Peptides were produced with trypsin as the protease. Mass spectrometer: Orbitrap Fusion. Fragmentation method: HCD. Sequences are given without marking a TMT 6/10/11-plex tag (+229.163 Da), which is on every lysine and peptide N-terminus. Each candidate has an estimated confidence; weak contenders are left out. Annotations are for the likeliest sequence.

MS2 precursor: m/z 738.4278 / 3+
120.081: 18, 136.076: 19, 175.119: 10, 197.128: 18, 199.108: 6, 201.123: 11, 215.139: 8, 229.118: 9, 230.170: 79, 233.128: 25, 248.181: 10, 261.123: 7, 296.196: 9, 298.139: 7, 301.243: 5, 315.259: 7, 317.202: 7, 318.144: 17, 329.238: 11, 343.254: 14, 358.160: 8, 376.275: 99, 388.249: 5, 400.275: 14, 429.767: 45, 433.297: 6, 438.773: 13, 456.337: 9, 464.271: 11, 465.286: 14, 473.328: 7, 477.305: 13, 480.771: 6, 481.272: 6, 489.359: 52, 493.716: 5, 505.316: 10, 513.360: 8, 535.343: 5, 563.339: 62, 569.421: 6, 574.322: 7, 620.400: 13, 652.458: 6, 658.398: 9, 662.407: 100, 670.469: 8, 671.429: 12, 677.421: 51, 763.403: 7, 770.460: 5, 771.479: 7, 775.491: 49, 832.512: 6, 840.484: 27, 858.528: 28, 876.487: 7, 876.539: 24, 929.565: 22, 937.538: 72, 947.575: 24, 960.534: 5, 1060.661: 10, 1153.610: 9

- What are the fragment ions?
  y1 +K = 376.28, y2 +L = 489.36, y3 +M = 620.40, y4 +G = 677.42, y5 +Y = 840.48, y6 +P = 937.54, y8 +SE = 1153.61, b1 +S = 317.20, b2 +F = 464.27, b3 +V = 563.34, b4 +V = 662.41, b5 +I = 775.49, b6 +T = 876.54, b7 +A = 947.58, b8 +I = 1060.66, b6-H2O = 858.53, b7-H2O = 929.57, a3 = 535.34, IT-H2O internal = 197.13, IS internal = 201.12, IT internal = 215.14, PY-CO internal = 233.13, PY internal = 261.12, PYG internal = 318.14, imm. F = 120.08, imm. Y = 136.08, intact tag = 230.17

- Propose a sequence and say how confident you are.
  SFVVITAISEPYGMLK
Match confidence: 0.99

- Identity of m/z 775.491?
  Assignment for m/z 775.491: b5, i.e. the first 5 residues (SFVVI), charge 1+.

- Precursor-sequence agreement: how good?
  The calculated m/z is 738.4267, so the error is +1.5 ppm.

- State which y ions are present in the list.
  y1, y2, y3, y4, y5, y6 and y8.

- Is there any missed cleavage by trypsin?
  No missed sites.